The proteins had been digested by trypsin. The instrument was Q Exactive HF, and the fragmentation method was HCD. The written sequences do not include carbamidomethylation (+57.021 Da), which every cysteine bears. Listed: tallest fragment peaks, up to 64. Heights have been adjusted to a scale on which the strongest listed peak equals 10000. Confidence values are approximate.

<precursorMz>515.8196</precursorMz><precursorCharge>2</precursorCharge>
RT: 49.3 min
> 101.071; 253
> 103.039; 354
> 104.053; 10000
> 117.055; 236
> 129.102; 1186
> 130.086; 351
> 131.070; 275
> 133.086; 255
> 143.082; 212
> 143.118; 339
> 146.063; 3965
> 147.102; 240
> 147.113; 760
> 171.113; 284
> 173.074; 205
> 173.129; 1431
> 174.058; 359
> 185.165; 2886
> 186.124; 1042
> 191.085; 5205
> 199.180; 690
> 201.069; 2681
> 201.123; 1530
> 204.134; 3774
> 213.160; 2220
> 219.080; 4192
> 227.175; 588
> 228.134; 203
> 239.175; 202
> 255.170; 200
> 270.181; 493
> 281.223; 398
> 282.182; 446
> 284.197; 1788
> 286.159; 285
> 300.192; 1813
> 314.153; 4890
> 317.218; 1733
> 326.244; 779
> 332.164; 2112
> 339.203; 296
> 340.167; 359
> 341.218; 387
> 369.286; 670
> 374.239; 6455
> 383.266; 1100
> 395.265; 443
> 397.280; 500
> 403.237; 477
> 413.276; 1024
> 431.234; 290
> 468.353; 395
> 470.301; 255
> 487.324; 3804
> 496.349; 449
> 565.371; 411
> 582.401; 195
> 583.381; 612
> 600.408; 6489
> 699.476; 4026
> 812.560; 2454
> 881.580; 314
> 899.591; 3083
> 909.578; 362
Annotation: immonium M at 104.053; y6 at 600.408; y4 at 374.239; a2 at 191.085; b3-H2O at 314.153; b2 at 219.080; y7 at 699.476; y5 at 487.324; y2 at 204.134; y9 at 899.591; LV-CO internal at 185.165; b2-H2O at 201.069; y8 at 812.560; LV internal at 213.160; b3 at 332.164; y3-NH3 at 300.192; LIG internal at 284.197; y3 at 317.218; SL internal at 201.123; SL-CO internal at 173.129; y1-H2O at 129.102; VLIG internal at 383.266; y2-H2O at 186.124; SLVL internal at 413.276; LVL internal at 326.244; y1 at 147.113; LI-CO internal at 199.180; y6-NH3 at 583.381; LI internal at 227.175; LIGL internal at 397.280; a4 at 403.237; IGLG internal at 341.218; y1-NH3 at 130.086; IG-CO internal at 143.118; y9-H2O at 881.580; b4 at 431.234; IG internal at 171.113; y5-NH3 at 470.301; GLG internal at 228.134
Top hit: MSLVLIGLGK (prob. 99%)
Modifications: none | Error: -1.0 ppm | Explained intensity: 88% | Precursor neutral mass: 1029.625 Da | Peptide ends: one end was not made by the enzyme | Order not fixed by the main ion series: none